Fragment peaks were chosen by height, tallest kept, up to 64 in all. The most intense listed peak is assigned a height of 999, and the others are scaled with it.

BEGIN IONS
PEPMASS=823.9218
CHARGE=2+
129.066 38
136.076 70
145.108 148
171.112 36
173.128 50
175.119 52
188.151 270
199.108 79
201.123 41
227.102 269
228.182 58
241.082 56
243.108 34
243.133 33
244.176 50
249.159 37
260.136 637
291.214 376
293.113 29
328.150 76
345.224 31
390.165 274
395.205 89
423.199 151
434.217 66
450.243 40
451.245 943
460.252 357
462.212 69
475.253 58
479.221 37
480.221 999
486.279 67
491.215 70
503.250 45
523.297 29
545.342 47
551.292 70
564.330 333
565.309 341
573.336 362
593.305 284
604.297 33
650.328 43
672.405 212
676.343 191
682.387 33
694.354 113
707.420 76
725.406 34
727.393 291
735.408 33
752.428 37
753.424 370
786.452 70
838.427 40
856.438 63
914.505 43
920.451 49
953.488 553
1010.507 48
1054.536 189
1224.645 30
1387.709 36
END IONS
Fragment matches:
mz,ion
136.076,immonium Y
145.108,intact tag
171.112,int. GI
199.108,int. TP
227.102,int. PE
260.136,b1
291.214,y1
293.113,int. EY
328.150,int. TPE
390.165,int. PEY
395.205,a2
423.199,b2
434.217,y2-NH3
451.245,y2
462.212,b3-H2O
480.221,b3
491.215,int. TPEY
503.250,int. PEYI
564.330,y3
565.309,a4
593.305,b4
676.343,b5-H2O
694.354,b5
727.393,y4
838.427,y5-H2O
856.438,y5
920.451,b7
953.488,y6
1054.536,y7
1224.645,y9
1387.709,y10
Sequences that fit:
- [iTRAQ4plex]-DYGITPEYIC[Carbamidomethyl]K[iTRAQ4plex] (prob. 99%)
Mods: an iTRAQ 4-plex tag on the N-terminus, carbamidomethylation on C10 and an iTRAQ 4-plex tag on K11 | Calculated mass: 1645.8265 Da | Precursor error: +1.5 ppm | Intensity explained: 71% | Cleavages seen: 10 of 10 | Protein's organism: Mus musculus | Neutral mass: 1645.829 Da | Order taken from the database: none

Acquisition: Species: Mus musculus. The sample: material: sperm; itraq mix: Cmtm4 knockout and wild type. The digesting enzyme was trypsin. The instrument in this experiment was Q Exactive.